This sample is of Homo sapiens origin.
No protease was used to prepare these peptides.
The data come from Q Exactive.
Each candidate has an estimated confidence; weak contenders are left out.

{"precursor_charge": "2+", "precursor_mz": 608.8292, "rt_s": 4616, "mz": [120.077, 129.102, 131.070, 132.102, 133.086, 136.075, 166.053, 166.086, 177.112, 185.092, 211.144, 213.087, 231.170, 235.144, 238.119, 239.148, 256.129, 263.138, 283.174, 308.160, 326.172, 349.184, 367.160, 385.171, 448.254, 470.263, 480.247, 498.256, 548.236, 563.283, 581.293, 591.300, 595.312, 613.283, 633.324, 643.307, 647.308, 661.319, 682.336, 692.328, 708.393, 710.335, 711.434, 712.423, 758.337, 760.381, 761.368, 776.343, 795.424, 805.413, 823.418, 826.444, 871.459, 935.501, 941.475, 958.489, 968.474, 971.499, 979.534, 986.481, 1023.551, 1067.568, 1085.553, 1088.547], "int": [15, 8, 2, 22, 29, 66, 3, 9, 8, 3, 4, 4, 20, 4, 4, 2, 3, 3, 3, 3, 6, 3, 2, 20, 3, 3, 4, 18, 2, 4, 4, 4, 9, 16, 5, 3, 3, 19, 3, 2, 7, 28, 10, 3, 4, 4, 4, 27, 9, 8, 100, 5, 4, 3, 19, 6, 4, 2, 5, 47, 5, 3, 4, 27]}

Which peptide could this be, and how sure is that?
DPLPSAELYVL
Assignment confidence: secure

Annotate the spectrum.
132.102 (y1) | 136.075 (Imm-Y) | 185.092 (a2) | 211.144 (internal PL) | 213.087 (b2) | 231.170 (y2) | 235.144 (internal YV-CO) | 238.119 (internal PSA-H2O) | 256.129 (internal PSA) | 263.138 (internal YV) | 308.160 (b3-H2O) | 326.172 (b3) | 385.171 (internal PSAE) | 498.256 (internal PSAEL) | 563.283 (b6-H2O) | 581.293 (b6) | 595.312 (internal PLPSAE) | 661.319 (internal PSAELY) | 682.336 (a7) | 692.328 (b7-H2O) | 710.335 (b7) | 795.424 (a8) | 805.413 (b8-H2O) | 823.418 (b8) | 958.489 (a9) | 968.474 (b9-H2O) | 986.481 (b9) | 1085.553 (b10)

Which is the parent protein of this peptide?
Probable bifunctional dTTP/UTP pyrophosphatase/methyltransferase protein (ASMTL, O95671), residues 513 to 523.

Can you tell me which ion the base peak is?
You are looking at b8 at m/z 823.418, which corresponds to the first 8 residues (DPLPSAEL), charge 1+.

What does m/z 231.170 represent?
For m/z 231.170, the assignment is y2: the last 2 residues (VL), charge 1+.